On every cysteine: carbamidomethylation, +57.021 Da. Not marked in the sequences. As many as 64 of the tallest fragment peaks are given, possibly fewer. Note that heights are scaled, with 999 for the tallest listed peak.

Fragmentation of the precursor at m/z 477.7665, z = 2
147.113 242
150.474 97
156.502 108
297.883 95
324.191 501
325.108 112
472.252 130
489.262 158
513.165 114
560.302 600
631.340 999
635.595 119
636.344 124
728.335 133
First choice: (pyro)-QVIAANLDK
Probability: 0.99
Molecular formula: C42H71N11O14
Precursor mass error: +0.3 ppm
Intensity explained: 71%
From protein: Aspartate aminotransferase (got-2.2, Q17994)
Species: Caenorhabditis elegans
Observed mass: 953.518 Da
Fragment ions: 147.113 [y1] | 324.191 [b3] | 489.262 [y4] | 560.302 [y5] | 631.340 [y6]

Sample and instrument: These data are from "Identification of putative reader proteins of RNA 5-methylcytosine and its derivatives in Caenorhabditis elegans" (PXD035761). The sample derives from Caenorhabditis elegans. Conditions of this sample: material: whole worm lysate, RNA bait pulldown; time: gravid adult; medium: NGM plates with E. coli HB101. Proteolysis: trypsin. Spectrometer: Q Exactive. Peaks come from MaxQuant's processed lists, in which most multiply charged fragments are given as 1+.